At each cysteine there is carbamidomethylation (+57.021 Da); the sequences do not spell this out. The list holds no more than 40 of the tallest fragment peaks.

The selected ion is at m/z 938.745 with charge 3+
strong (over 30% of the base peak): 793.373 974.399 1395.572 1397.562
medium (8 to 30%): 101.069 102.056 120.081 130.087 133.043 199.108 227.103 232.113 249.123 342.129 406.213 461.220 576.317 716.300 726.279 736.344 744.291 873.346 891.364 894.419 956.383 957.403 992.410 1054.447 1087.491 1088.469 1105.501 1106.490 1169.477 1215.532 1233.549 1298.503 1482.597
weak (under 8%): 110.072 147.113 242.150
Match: EFENSHFTIQVSPEDCTGCGLCVK, secure
Modified residues: only the fixed ones; Elemental formula: C118H180N32O42S3; Backbone bonds with an ion: 16 of 23; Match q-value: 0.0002; Observed mass: 2813.213 Da; Order not fixed by the main ion series: E1-H6, G20-L21, C22-V23
Fragment matches:
mz,ion
102.056,a(1)
110.072,Imm-H
120.081,Imm-F
130.087,y(1)-NH3
133.043,Imm-C(cam)
147.113,y(1)
199.108,internal PE-CO
227.103,internal PE
242.150,internal IQ
249.123,a(2)
342.129,internal PED
406.213,y(3)
576.317,y(5)
716.300,a(6)
726.279,b(6)-H2O
736.344,y(6)
744.291,b(6)
793.373,y(7)
873.346,b(7)-H2O
891.364,b(7)
894.419,y(8)
974.399,b(8)-H2O
992.410,b(8)
1054.447,y(9)
1087.491,b(9)-H2O
1088.469,b(9)-NH3
1105.501,b(9)
1169.477,y(10)
1215.532,b(10)-H2O
1233.549,b(10)
1298.503,y(11)
1395.572,y(12)
1482.597,y(13)

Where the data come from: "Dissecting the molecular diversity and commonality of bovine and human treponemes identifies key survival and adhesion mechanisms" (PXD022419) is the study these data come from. Experimental condition: organism: Treponema pedis; material: cell pellet. Proteolysis was carried out with trypsin. Analysis was carried out on Q Exactive.